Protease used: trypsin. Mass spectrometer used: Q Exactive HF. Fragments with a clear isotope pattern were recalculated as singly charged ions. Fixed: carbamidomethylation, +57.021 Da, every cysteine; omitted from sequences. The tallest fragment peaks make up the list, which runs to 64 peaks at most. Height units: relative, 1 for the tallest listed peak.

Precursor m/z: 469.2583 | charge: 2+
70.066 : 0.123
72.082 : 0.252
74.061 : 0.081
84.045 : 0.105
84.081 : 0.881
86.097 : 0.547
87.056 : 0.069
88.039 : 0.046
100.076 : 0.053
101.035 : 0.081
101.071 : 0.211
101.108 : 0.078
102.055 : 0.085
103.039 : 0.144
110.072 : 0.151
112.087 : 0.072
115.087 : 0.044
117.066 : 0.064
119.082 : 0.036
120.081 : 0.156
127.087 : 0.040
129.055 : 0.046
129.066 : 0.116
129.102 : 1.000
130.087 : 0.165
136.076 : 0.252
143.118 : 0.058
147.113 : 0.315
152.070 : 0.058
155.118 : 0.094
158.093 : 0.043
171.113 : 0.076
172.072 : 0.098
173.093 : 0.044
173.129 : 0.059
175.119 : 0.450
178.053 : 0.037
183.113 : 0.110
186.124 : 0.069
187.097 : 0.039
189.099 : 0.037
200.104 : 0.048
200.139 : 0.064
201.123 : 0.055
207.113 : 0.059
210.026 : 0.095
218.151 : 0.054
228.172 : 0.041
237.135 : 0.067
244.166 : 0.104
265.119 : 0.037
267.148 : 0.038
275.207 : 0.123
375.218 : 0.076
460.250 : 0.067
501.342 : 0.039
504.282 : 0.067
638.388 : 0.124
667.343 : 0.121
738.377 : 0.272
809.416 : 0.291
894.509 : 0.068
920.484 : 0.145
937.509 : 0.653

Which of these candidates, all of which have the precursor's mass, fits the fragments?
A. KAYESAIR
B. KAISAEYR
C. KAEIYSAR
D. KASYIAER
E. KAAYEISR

E, sequence KAAYEISR.

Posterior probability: 0.99
Identified fragments:
ion	m/z
y1 +R	175.119
y4 +EIS	504.282
y5 +Y	667.343
y6 +A	738.377
y7 +A	809.416
b2 +KA	200.139
y1-NH3	158.093
b2-NH3	183.113
a1	101.108
precursor-H2O++	460.250
precursor	937.509
imm(E-H2O)	84.045
imm(K-NH3)	84.081
imm(L/I)	86.097
imm(E)	102.055
imm(R-NH3)	112.087
imm(Y)	136.076